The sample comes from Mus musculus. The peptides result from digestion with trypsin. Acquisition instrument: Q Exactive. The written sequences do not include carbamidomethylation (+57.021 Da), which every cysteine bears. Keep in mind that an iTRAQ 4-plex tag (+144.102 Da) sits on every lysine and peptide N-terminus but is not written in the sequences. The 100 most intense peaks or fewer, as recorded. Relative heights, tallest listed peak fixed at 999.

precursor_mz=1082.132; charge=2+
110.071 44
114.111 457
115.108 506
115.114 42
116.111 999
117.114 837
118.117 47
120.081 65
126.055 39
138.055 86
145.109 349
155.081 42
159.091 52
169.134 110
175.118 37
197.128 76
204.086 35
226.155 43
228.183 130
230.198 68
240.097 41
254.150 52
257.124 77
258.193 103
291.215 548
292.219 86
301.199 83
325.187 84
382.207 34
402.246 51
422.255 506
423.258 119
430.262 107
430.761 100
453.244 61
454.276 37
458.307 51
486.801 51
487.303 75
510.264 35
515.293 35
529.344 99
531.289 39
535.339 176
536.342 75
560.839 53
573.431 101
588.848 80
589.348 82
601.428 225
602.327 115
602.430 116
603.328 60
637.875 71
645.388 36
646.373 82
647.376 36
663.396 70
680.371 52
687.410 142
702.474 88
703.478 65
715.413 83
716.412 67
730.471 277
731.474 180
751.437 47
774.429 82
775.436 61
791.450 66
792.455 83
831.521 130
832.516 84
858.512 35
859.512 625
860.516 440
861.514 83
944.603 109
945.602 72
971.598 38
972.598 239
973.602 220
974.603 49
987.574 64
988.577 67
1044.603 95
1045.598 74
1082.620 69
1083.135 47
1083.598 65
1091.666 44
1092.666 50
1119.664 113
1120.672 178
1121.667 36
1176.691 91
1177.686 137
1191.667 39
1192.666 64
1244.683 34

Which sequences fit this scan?
IAKEEIFGPVQQIMK [near certain]

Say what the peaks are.
291.22: y1; 422.26: y2; 535.34: y3; 663.40: y4; 791.45: y5; 987.57: y7; 1044.60: y8; 1191.67: y9; 258.19: b1; 601.43: b3; 730.47: b4; 859.51: b5; 972.60: b6; 1119.66: b7; 1176.69: b8; 588.85: b8²⁺; 645.39: y4-H2O; 646.37: y4-NH3; 774.43: y5-NH3; 230.20: a1; 573.43: a3; 702.47: a4; 831.52: a5; 944.60: a6; 1091.67: a7; 155.08: internal GP; 169.13: internal PV-CO; 197.13: internal PV; 254.15: internal GPV; 257.12: internal QQ; 325.19: internal PVQ; 382.21: internal GPVQ; 402.25: internal KE; 453.24: internal PVQQ; 531.29: internal KEE; 602.33: internal AKEE; 120.08: imm. F; 145.11: whole tag; 114.11: reporter ion; 115.11: reporter ion; 115.11: reporter ion; 116.11: reporter ion; 117.11: reporter ion; 118.12: reporter ion M+1; 292.22: y1 M+1; 423.26: y2 M+1; 536.34: y3 M+1; 589.35: b8²⁺ M+1; 602.43: b3 M+1; 603.33: internal AKEE M+1; 647.38: y4-NH3 M+1; 703.48: a4 M+1; 731.47: b4 M+1; 775.44: y5-NH3 M+1; 860.52: b5 M+1; 861.51: b5 M+2; 945.60: a6 M+1; 973.60: b6 M+1; 974.60: b6 M+2; 988.58: y7 M+1; 1045.60: y8 M+1; 1092.67: a7 M+1

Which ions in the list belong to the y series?
y1, y2, y3, y4, y5, y7, y8 and y9.

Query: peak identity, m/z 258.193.
That peak, m/z 258.193, is b1: the first residue (I), charge 1+.